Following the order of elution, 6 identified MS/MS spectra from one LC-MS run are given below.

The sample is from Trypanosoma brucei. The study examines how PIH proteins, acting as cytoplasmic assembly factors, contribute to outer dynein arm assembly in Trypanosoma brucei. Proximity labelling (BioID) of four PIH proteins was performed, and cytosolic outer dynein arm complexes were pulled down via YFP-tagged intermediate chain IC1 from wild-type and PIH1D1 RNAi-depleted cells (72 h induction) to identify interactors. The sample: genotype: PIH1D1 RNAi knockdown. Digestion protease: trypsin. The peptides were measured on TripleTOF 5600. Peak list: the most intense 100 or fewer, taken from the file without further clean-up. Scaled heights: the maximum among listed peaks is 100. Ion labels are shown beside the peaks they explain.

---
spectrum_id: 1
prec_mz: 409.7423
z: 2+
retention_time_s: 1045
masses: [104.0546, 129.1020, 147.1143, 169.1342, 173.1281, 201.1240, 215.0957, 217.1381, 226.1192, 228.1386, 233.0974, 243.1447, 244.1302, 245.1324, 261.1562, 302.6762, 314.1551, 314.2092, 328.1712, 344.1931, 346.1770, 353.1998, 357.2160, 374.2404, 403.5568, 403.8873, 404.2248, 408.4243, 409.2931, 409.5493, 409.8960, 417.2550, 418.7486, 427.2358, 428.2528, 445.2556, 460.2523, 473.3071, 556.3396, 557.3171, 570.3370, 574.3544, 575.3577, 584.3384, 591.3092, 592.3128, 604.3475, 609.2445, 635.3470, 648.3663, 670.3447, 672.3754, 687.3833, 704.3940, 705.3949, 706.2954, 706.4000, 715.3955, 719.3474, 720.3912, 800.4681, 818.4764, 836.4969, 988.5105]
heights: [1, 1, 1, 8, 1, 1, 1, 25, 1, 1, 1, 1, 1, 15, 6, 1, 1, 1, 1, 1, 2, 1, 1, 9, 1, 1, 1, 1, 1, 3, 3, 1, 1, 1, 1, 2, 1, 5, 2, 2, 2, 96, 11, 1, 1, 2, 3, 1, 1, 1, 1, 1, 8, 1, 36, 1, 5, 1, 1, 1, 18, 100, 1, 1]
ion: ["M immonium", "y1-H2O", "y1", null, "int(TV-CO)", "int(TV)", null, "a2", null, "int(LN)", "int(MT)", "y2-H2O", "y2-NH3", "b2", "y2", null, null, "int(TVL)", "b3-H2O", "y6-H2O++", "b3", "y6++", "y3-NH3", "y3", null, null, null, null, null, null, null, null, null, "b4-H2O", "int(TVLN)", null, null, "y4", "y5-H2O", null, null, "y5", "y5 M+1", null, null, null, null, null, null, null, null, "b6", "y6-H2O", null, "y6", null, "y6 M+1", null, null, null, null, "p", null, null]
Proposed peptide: IMTVLNK
Certainty: secure
Not ruled out: n/a
PTMs: none | Matched intensity: 84% | Protein match: 60S ribosomal protein L35, putative (Tb09.160.0700, Q38FW8)

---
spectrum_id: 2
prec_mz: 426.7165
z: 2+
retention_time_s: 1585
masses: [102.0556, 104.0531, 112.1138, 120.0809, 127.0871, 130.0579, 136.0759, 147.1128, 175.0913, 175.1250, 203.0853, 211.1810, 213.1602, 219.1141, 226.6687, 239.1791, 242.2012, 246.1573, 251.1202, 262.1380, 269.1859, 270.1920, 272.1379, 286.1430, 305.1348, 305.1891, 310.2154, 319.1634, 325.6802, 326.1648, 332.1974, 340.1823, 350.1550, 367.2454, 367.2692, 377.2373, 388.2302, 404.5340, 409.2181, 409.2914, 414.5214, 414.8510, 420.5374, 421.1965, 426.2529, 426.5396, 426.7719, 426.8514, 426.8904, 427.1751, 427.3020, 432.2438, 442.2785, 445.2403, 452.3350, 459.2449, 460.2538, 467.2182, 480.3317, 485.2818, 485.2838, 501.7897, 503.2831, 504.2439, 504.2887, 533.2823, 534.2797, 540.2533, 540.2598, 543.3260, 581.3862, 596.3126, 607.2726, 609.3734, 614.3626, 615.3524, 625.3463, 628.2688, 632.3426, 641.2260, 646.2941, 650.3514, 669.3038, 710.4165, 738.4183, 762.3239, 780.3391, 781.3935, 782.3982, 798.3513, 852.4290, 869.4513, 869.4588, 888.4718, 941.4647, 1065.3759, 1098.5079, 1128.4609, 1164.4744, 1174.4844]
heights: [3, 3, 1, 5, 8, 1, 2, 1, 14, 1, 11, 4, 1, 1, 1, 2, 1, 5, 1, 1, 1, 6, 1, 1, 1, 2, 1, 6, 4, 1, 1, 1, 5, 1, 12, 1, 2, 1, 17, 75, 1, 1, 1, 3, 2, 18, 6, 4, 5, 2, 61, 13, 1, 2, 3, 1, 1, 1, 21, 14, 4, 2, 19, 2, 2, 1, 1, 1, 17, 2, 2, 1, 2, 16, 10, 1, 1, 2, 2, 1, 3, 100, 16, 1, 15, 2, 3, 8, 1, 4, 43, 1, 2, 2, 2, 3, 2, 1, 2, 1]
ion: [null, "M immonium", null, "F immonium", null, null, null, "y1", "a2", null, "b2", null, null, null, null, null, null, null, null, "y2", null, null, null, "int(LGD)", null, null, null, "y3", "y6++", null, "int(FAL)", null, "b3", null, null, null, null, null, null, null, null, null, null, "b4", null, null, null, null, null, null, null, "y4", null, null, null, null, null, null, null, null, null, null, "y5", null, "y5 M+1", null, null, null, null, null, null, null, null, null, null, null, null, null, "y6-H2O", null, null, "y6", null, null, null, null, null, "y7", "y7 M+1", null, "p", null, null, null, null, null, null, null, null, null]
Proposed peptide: AMFALGDK
Certainty: secure
Not ruled out: n/a
PTMs: none | Matched intensity: 36% | Protein match: Acetyl-CoA carboxylase, putative (Tb08.10K10.720, Q57YR7)

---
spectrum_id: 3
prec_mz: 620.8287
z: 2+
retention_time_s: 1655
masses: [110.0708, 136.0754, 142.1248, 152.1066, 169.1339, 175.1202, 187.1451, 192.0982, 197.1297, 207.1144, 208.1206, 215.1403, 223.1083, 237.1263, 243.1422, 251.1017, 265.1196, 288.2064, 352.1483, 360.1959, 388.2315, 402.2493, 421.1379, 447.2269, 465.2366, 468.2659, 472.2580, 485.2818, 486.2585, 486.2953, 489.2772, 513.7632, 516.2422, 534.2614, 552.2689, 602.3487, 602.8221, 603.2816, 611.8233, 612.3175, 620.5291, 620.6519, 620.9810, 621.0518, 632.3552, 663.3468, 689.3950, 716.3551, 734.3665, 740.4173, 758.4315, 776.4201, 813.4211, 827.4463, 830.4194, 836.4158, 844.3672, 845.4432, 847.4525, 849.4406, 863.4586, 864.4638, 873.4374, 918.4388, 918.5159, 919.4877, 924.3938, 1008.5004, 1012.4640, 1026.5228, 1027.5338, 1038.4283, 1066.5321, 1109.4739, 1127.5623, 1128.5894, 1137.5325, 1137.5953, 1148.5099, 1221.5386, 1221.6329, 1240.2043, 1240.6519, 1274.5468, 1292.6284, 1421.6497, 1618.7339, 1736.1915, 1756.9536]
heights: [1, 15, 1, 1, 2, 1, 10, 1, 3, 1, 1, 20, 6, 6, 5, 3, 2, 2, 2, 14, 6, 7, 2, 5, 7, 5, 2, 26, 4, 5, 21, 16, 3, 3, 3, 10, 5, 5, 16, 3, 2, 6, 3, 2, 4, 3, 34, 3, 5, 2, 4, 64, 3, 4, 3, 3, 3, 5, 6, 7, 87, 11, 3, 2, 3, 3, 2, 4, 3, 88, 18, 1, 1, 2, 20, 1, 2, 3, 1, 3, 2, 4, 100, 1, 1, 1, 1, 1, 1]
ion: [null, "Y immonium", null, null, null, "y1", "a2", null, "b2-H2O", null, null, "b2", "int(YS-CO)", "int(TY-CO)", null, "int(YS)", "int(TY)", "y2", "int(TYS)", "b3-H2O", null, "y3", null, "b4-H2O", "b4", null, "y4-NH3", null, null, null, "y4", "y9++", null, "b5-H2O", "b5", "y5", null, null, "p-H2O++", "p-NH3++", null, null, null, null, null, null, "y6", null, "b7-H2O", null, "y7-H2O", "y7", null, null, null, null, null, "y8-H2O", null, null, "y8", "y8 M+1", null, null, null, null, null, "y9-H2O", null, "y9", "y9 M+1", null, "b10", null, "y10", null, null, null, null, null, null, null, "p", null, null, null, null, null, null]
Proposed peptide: LTYSSSLSNLR
Certainty: secure
Not ruled out: n/a
PTMs: none | Matched intensity: 78% | Protein match: DNA-directed RNA polymerase subunit beta (Tb04.30O21.140, Q583H5)

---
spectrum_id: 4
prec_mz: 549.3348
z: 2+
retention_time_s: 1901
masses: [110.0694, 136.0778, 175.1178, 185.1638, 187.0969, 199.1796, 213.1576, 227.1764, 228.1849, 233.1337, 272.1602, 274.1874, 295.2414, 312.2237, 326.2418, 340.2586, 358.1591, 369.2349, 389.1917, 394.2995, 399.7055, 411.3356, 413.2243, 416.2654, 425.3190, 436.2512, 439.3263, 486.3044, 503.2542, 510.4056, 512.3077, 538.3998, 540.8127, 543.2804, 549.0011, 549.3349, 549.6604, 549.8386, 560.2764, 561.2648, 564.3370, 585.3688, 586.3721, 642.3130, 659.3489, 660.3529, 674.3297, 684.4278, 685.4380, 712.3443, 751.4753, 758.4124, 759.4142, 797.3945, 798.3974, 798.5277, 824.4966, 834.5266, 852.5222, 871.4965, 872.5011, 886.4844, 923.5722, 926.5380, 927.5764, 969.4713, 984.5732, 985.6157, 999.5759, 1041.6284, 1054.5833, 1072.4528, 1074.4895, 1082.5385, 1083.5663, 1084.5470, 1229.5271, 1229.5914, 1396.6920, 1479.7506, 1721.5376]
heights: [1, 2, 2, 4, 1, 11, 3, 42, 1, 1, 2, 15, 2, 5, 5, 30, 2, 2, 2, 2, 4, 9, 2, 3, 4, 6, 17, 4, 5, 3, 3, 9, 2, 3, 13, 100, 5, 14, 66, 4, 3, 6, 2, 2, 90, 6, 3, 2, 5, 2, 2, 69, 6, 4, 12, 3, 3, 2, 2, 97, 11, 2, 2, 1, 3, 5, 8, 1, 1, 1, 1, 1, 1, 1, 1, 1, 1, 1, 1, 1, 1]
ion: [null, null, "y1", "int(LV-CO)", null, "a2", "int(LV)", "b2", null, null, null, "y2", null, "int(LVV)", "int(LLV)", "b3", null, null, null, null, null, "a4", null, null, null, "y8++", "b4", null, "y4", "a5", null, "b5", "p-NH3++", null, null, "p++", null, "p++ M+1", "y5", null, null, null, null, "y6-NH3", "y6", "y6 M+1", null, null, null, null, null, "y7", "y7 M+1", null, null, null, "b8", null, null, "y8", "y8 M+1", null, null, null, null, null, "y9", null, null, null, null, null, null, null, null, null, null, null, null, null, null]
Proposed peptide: ILLVVGNDVR
Certainty: secure
Not ruled out: n/a
PTMs: none | Matched intensity: 83% | Protein match: Coatomer subunit beta' (36E18.25, Q586P1)

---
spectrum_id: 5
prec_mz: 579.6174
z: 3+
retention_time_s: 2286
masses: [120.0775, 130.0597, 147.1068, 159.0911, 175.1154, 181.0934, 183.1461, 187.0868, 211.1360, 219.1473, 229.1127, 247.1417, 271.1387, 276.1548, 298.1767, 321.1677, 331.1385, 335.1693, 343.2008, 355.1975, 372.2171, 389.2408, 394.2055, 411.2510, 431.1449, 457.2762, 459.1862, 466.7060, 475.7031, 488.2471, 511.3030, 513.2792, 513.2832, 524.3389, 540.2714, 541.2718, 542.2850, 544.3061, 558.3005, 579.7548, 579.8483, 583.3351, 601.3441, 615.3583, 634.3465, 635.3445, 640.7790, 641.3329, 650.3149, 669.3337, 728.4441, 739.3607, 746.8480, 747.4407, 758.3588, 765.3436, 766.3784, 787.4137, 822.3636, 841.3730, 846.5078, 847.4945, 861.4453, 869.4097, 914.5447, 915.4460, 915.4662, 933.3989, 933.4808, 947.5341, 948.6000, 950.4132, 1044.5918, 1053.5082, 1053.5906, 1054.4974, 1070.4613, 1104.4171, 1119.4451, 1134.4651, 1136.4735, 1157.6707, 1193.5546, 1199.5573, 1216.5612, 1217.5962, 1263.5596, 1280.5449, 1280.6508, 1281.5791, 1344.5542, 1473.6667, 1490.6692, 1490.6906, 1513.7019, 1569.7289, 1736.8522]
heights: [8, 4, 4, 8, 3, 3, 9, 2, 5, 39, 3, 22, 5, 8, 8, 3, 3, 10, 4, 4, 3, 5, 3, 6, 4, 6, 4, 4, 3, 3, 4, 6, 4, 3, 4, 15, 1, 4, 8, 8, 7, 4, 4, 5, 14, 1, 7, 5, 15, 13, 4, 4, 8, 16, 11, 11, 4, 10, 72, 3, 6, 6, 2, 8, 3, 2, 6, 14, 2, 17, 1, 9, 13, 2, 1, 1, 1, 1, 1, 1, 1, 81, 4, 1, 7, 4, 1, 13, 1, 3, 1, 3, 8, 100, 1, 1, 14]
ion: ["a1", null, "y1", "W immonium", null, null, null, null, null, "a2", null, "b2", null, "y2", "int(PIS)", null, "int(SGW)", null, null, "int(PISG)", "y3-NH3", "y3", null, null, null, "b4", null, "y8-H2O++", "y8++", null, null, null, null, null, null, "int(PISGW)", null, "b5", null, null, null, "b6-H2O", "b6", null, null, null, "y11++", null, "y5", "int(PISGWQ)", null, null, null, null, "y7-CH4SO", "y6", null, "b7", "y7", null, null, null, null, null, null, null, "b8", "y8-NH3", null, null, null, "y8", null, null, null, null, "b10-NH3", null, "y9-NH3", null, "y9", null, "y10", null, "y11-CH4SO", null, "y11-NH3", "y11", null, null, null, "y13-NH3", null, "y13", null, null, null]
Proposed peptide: FVPISGWQGDNM(+15.99)IEK
Certainty: secure
Not ruled out: n/a
PTMs: oxidation on M12 | Matched intensity: 56%

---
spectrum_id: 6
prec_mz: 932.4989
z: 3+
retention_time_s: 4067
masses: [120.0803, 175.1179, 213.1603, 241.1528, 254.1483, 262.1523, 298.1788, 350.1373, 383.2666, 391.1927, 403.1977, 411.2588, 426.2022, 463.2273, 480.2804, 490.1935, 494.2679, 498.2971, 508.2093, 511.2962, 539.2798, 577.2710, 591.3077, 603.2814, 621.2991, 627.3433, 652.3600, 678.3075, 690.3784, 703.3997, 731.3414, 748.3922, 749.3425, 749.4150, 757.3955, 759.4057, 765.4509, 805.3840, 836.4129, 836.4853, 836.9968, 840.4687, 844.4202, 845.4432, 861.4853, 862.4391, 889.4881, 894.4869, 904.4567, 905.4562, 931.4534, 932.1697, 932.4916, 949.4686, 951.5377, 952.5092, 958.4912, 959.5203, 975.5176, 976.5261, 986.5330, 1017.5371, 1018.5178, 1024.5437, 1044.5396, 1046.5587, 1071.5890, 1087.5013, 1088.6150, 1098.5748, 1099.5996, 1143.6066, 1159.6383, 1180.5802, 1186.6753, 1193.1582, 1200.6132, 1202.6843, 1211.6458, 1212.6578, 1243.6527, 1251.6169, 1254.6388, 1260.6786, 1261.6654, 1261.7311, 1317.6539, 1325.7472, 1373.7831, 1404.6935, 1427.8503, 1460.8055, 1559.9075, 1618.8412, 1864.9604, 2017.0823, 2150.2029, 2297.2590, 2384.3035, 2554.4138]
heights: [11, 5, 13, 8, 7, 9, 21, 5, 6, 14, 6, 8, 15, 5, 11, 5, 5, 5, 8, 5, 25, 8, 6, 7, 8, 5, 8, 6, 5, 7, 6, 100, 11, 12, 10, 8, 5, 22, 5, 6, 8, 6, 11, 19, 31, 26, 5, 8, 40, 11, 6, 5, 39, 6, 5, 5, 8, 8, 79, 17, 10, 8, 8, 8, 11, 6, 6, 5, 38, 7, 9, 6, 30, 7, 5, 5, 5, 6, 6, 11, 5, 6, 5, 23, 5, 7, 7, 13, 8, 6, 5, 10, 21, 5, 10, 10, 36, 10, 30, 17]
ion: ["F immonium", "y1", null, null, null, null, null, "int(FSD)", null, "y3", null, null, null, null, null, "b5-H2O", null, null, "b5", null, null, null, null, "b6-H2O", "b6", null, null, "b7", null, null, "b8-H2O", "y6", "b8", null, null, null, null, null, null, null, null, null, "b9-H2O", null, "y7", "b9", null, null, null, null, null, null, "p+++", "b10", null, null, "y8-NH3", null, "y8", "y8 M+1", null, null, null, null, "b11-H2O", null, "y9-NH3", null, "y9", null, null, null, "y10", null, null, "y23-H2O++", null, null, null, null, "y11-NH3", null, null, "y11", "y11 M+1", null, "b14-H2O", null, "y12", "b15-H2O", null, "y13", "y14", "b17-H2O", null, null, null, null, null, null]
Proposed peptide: SAFSDLGALSLSSVSLTALNLPFISER
Certainty: secure
Not ruled out: n/a
PTMs: none | Matched intensity: 48% | Protein match: Acetyl-CoA carboxylase, putative (Tb08.10K10.720, Q57YR7)